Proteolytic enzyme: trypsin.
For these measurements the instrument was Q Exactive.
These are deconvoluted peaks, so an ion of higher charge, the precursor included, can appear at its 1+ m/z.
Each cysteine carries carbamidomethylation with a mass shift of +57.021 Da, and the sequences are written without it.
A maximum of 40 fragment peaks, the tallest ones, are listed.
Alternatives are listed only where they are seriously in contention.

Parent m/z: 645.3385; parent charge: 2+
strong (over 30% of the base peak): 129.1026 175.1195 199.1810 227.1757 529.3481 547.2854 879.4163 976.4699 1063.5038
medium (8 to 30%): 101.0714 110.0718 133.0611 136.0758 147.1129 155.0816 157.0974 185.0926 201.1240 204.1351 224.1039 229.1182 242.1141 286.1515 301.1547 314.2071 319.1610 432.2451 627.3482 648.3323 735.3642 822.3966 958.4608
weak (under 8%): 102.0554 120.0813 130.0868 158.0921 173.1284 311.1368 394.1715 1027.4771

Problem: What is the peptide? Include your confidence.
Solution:
* IISPGSSTPSSTR | 99%

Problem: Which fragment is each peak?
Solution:
155.0816 PG internal
157.0974 SP-CO internal
158.0921 y1-NH3
173.1284 IS-CO internal
175.1195 y1
185.0926 SP internal
199.1810 a2
201.1240 IS internal
224.1039 SPG-H2O internal
227.1757 b2
242.1141 SPG internal
314.2071 b3
547.2854 y5
648.3323 y6
735.3642 y7
822.3966 y8
879.4163 y9
958.4608 y10-H2O
976.4699 y10
1063.5038 y11

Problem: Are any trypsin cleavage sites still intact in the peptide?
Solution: No missed sites.

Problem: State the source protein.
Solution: Regulation of nuclear pre-mRNA domain-containing protein 2 (RPRD2, Q5VT52), residues 756 to 768.